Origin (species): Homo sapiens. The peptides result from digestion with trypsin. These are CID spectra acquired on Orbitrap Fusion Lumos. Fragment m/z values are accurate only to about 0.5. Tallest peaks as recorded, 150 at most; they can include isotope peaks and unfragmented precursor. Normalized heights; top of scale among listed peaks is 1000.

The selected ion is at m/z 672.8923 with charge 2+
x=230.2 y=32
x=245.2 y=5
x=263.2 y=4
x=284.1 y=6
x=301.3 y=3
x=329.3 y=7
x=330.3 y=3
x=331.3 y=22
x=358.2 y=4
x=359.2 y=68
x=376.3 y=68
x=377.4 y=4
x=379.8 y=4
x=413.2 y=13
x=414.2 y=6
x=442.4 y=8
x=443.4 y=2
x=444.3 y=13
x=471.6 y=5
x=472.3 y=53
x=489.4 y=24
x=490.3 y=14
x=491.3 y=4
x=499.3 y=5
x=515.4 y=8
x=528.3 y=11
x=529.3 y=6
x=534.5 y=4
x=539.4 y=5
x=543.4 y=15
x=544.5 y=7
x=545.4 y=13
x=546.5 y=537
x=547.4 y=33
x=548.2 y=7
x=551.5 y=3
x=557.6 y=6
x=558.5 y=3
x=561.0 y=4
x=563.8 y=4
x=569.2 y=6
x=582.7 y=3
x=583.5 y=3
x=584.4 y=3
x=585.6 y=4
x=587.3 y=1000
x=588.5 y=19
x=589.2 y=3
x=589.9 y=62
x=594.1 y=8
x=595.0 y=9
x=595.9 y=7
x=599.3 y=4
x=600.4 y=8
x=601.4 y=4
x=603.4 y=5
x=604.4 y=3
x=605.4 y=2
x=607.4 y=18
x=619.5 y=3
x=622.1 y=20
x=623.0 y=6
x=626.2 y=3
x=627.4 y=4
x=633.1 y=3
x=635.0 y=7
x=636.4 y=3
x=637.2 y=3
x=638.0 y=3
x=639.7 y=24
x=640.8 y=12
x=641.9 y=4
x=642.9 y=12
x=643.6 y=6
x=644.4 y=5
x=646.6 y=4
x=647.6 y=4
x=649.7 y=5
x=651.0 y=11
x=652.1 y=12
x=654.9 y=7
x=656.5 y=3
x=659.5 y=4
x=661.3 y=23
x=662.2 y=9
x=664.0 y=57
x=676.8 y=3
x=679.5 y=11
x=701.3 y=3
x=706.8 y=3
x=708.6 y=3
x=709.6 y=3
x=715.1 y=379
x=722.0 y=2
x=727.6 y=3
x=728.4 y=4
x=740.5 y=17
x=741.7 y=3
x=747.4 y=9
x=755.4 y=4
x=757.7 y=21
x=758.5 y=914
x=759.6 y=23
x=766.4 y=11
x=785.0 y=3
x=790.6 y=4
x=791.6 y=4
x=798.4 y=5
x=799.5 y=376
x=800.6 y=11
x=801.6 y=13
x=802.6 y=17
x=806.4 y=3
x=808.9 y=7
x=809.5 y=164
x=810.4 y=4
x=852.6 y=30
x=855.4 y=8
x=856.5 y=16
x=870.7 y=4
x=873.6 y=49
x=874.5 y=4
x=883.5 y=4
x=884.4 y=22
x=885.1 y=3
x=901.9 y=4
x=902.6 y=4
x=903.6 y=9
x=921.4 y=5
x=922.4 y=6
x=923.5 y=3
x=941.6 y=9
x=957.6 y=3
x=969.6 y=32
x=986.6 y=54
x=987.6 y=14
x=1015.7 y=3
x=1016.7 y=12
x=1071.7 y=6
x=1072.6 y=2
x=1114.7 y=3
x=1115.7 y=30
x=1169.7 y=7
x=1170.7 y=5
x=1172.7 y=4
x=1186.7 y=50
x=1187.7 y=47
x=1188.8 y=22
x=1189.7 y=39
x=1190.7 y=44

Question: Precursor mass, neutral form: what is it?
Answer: The m/z less the proton mass (1.00728), all multiplied by 2, is 1343.770 Da.

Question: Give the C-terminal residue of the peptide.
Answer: Residue: lysine (K).

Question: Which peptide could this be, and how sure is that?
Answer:
1. [+229.1629]-ELDPDGLK[+229.1629]	confident, 99%

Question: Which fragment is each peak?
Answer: 376.3: y1; 377.4: y1 M+1; 472.3: b2; 489.4: y2; 546.5: y3; 547.4: y3 M+1; 587.3: b3; 588.5: b3 M+1; 661.3: y4; 662.2: y4 M+1; 664.0: p-H2O++; 758.5: y5; 759.6: y5 M+1; 799.5: b5; 800.6: b5 M+1; 873.6: y6; 874.5: y6 M+1; 986.6: y7; 987.6: y7 M+1

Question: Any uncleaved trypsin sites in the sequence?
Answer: No missed sites.

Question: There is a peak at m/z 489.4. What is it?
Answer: m/z 489.4, ion y2, the last 2 residues (LK), charge 1+.